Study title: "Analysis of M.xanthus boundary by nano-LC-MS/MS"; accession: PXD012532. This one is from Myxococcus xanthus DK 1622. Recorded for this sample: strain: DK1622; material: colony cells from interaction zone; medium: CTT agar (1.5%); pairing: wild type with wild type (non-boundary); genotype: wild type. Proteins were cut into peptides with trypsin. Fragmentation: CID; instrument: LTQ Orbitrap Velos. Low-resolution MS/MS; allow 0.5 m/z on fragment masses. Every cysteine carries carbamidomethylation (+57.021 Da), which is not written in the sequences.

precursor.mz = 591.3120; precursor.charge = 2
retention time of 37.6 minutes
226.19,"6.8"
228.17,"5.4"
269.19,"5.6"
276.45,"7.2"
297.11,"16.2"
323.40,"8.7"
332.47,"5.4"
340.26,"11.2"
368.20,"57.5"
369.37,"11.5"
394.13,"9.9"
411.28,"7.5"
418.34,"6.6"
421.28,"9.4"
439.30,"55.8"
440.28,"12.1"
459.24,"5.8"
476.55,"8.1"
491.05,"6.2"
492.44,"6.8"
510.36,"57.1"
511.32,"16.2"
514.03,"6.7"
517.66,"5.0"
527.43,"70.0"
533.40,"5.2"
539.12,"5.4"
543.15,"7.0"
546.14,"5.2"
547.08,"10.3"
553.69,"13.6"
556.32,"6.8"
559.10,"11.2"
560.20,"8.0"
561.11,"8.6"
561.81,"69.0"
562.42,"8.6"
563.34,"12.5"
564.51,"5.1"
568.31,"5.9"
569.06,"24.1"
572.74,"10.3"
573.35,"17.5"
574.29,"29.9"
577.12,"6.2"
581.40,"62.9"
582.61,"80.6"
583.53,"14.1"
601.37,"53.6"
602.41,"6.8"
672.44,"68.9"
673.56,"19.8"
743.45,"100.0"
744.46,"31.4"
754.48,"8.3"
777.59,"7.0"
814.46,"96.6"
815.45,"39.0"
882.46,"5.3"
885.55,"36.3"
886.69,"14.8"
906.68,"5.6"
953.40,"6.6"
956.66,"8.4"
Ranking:
#1 AGPAAAAAPVEEK [very high]
PTMs: none
Theoretical neutral mass: 1180.6088 Da
Explained intensity: 73%
Backbone bonds with an ion: 8 of 12
From protein: Large ribosomal subunit protein bL12 (rplL, Q1D7U4)
Position in protein: 41-53
Species: Myxococcus xanthus
Measured neutral mass: 1180.609 Da
Peptide ends: one end was not made by the enzyme
Order taken from the database: A1-G2, P9-V10, E11-K13
Peak identities:
226.19,"6.8" b(3)
228.17,"5.4" none
269.19,"5.6" a(4)
276.45,"7.2" none
297.11,"16.2" b(4)
323.40,"8.7" none
332.47,"5.4" none
340.26,"11.2" a(5)
368.20,"57.5" b(5)
369.37,"11.5" b(5)+i
394.13,"9.9" none
411.28,"7.5" a(6)
418.34,"6.6" none
421.28,"9.4" b(6)-H2O
439.30,"55.8" b(6)
440.28,"12.1" b(6)+i
459.24,"5.8" none
476.55,"8.1" none
491.05,"6.2" none
492.44,"6.8" b(7)-H2O
510.36,"57.1" b(7)
511.32,"16.2" b(7)+i
514.03,"6.7" none
517.66,"5.0" none
527.43,"70.0" y(11)²⁺
533.40,"5.2" none
539.12,"5.4" none
543.15,"7.0" none
546.14,"5.2" none
547.08,"10.3" none
553.69,"13.6" none
556.32,"6.8" none
559.10,"11.2" none
560.20,"8.0" none
561.11,"8.6" none
561.81,"69.0" none
562.42,"8.6" none
563.34,"12.5" b(8)-H2O
564.51,"5.1" b(8)-H2O+i
568.31,"5.9" none
569.06,"24.1" none
572.74,"10.3" none
573.35,"17.5" none
574.29,"29.9" none
577.12,"6.2" none
581.40,"62.9" b(8)
582.61,"80.6" prec-H2O²⁺
583.53,"14.1" none
601.37,"53.6" y(5)
602.41,"6.8" y(5)+i
672.44,"68.9" y(6)
673.56,"19.8" y(6)+i
743.45,"100.0" y(7)
744.46,"31.4" y(7)+i
754.48,"8.3" none
777.59,"7.0" b(10)
814.46,"96.6" y(8)
815.45,"39.0" y(8)+i
882.46,"5.3" none
885.55,"36.3" y(9)
886.69,"14.8" y(9)+i
906.68,"5.6" none
953.40,"6.6" none
956.66,"8.4" y(10)